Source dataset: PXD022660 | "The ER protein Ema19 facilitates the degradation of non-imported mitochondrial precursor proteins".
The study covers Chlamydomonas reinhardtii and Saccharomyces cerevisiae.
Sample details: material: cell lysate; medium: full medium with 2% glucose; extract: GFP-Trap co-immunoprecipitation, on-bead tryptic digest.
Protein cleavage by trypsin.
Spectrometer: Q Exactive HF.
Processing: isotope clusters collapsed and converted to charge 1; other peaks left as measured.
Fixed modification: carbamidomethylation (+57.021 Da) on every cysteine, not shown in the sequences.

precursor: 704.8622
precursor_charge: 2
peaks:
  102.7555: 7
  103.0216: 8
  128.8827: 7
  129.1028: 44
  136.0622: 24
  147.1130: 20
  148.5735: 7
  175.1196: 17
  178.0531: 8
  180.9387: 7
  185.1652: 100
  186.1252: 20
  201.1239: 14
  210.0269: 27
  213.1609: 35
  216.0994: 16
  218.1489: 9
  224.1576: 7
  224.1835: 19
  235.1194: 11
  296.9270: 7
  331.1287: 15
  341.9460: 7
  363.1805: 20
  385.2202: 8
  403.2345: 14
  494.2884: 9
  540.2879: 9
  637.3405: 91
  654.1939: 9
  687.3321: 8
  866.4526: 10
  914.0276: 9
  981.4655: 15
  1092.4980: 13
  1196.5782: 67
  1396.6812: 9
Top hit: VISQDTQPHQQK [99%]
Elemental formula: C59H97N19O21
Error: -0.6 ppm
Taxon: Saccharomyces cerevisiae
Observed mass: 1407.710 Da
Ion assignments: a2 = 185.1652, y5 = 637.3405, y10 = 1196.5782, y1-H2O = 129.1028, b2 = 213.1609, y1 = 147.1130, int(QPH) = 363.1805, int(SQ) = 216.0994, int(SQD) = 331.1287, y8 = 981.4655, y3 = 403.2345, int(IS) = 201.1239, y9-NH3 = 1092.4980, int(PH) = 235.1194, y7 = 866.4526, y4 = 540.2879, y3-H2O = 385.2202